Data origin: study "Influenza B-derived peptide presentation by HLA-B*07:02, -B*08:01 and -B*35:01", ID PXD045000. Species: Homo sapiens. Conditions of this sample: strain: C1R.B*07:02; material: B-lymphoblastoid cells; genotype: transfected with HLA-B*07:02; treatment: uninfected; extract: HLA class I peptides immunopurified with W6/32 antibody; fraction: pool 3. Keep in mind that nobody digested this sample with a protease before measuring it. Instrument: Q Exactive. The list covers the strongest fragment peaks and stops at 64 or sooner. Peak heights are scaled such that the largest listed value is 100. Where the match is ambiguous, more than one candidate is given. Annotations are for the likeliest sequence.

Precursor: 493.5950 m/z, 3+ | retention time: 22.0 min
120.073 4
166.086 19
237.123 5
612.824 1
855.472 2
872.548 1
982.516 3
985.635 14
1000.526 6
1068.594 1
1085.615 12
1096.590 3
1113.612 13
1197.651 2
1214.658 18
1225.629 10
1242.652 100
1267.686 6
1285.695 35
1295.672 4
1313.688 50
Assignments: 166.09 y1 +F, 237.12 y2 +A, 1000.53 b9, 1113.61 b10 +I, 1242.65 b11 +E, 1313.69 b12 +A, 982.52 b9-H2O, 1096.59 b10-NH3, 1225.63 b11-NH3, 612.82 b11-H2O(2+), 1295.67 b12-H2O, 1085.62 a10, 1214.66 a11, 1285.70 a12
Peptide: KPRSSRNSSIEAF
Certainty: 90%
Other contenders: none in contention
Elemental formula: C62H103N21O21
Error: -0.4 ppm
Matched intensity: 90%
Cleavages seen: 4 of 12
Source protein: tRNA (cytidine(32)/guanosine(34)-2'-O)-methyltransferase (FTSJ1, Q9UET6)
Position in protein: 181-193
Observed mass: 1477.763 Da